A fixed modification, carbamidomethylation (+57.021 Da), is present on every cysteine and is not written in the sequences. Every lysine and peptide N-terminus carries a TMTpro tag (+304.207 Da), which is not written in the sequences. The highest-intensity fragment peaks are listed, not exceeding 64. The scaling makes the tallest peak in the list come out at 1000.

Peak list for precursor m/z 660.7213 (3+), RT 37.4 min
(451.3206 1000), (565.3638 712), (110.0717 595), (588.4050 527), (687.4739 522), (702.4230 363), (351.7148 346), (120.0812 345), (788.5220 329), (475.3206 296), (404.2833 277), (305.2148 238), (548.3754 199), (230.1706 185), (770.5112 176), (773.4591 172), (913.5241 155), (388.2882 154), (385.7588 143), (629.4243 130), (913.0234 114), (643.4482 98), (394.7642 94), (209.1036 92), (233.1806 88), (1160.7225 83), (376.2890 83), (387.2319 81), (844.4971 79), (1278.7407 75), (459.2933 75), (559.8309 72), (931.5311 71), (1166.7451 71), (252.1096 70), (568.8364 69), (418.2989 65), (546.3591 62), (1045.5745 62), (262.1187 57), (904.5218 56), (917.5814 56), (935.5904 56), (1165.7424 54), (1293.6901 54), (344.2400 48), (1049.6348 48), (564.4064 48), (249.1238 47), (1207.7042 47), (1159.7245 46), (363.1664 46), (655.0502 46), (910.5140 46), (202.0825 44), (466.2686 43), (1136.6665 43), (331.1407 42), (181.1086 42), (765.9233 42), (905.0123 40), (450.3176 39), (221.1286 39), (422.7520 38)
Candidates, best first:
1. VALVTFNSAAHNK (confident)
Formula: C77[13C]14H148N20[15N]4O24
Theoretical neutral mass: 1979.1449 Da
Error: -1.4 ppm
Measured neutral mass: 1979.142 Da
Annotation: Imm-H (110.0717), Imm-F (120.0812), internal AH-28 (181.1086), internal NS (202.0825), internal AH (209.1036), internal TF-28 (221.1286), internal TF (249.1238), internal HN (252.1096), internal FN (262.1187), cleaved tag (305.2148), y3^2+ (351.7148), internal TFN (363.1664), a1 (376.2890), y4^2+ (387.2319), b1 (404.2833), y5^2+ (422.7520), y1 (451.3206), y6^2+ (466.2686), b2 (475.3206), y2 (565.3638), b3 (588.4050), p-17^3+ (655.0502), b4 (687.4739), y3 (702.4230), b5-18 (770.5112), y4 (773.4591), b5 (788.5220), y5 (844.4971), y6-18 (913.5241), b6-18 (917.5814), y6 (931.5311), b6 (935.5904), y7 (1045.5745), b7 (1049.6348), b8 (1136.6665), b9 (1207.7042), b10 (1278.7407), y9 (1293.6901)

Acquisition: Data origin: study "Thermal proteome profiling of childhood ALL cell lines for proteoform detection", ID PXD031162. The sample was sourced from Homo sapiens. Sample conditions: material: cells; health: childhood B cell precursor acute lymphoblastic leukemia; extract: soluble protein after heat treatment; fraction: 57. For digestion, trypsin was used. Instrument used: Q Exactive HF. Fragmentation used: HCD.